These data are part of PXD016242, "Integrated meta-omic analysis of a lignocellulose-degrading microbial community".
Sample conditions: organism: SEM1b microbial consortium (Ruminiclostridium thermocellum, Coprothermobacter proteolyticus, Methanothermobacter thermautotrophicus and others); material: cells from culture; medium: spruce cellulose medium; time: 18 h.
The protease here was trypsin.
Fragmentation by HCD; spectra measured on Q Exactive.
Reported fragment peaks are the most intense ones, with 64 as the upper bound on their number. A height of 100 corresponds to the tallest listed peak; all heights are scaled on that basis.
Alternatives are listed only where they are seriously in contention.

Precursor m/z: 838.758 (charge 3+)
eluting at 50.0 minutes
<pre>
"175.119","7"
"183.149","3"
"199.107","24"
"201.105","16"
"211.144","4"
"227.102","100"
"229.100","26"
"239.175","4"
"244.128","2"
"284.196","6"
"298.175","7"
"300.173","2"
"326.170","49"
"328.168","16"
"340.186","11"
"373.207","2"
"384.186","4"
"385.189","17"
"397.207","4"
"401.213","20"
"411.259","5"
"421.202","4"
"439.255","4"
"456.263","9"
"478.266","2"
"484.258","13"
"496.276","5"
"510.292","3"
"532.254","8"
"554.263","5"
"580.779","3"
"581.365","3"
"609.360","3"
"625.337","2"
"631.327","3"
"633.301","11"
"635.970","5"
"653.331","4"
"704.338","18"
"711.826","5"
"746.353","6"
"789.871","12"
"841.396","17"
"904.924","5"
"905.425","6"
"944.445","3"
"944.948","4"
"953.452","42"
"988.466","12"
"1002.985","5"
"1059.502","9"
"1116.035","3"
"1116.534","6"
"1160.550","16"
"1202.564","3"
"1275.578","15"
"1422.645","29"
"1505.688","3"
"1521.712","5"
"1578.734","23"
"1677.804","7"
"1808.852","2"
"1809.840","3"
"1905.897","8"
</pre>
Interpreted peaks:
227.102  int. PE
326.170  int. PEV
953.452  y17++
1422.645  y12
229.100  int. PM
199.107  int. PE-CO
1578.734  y14
401.213  y3
704.338  y6
841.396  y7
385.189  int. PMVG
201.105  int. PM-CO
1160.550  y10
328.168  int. VPM
1275.578  y11
484.258  int. PMVGV
988.466  y8
789.871  y14++
633.301  y5
340.186  int. LPE
1059.502  y9
1905.897  y17
532.254  y4
1677.804  y15
175.119  y1
284.196  b3
1116.534  y20++ 13C
905.425  y16++ 13C
711.826  y12++
1521.712  y13
1002.985  y18++
904.924  y16++
554.263  int. PEVPM
439.255  int. VLPE
944.948  y17-H2O++ 13C
211.144  int. LP
421.202  y7++
384.186  y3-NH3
653.331  int. PEVPMV
609.360  b6
1116.035  y20++
580.779  y10++
183.149  int. LP-CO
1809.840  y16 13C
510.292  b5
944.445  y17-H2O++
631.327  int. PMVGVF
581.365  a6
1808.852  y16
Possible peptides:
1. AVLPEVPMVGVFDTAFHATMPER | 99%
Molecular formula: C114H176N28O32S2; Source protein: Acetate kinase (ackA, B5Y7W0); Residues: 136-158; Organism: Coprothermobacter proteolyticus; Measured neutral mass: 2513.252 Da; Residues whose order the peaks leave open: A1-L3, P4-E5, P21-E22